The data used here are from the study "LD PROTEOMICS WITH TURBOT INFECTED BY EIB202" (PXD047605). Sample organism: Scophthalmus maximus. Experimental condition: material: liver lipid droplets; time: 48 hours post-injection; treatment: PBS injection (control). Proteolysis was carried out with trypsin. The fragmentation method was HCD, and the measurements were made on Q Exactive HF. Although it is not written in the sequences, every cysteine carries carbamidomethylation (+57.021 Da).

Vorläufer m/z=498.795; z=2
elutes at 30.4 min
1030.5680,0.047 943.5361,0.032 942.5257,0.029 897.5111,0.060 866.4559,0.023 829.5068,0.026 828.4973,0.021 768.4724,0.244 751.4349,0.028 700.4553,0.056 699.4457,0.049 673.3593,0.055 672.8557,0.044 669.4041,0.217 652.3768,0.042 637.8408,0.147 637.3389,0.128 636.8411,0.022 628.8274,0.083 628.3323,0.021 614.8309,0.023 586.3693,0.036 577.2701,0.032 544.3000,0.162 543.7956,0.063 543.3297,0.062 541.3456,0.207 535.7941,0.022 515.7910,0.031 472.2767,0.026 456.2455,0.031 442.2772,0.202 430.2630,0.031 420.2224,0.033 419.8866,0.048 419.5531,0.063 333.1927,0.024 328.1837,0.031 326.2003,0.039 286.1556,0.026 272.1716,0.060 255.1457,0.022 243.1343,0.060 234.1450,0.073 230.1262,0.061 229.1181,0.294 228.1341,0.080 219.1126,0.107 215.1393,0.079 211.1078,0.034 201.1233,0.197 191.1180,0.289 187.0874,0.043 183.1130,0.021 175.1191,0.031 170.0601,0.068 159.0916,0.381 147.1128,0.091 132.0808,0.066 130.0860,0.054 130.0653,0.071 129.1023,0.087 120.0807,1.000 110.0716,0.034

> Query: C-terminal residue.
Arginine, symbol R.

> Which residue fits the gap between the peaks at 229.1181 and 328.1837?
Here the gap is 99.0656, a match for valine (V) with its residue mass of 99.0684.

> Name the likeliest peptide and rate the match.
VEVQVGLPR
Certainty: firm

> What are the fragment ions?
175.12 is y1, 201.12 is a2, 211.11 is b2-H2O, 229.12 is b2, 255.15 is y2-NH3, 272.17 is y2, 328.18 is b3, 442.28 is y4, 456.25 is b4, 541.35 is y5, 652.38 is y6-NH3, 669.40 is y6, 768.47 is y7, 897.51 is y8

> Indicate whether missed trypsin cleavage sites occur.
Missed sites: 0.

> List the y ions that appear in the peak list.
y1, y2, y4, y5, y6, y7 and y8.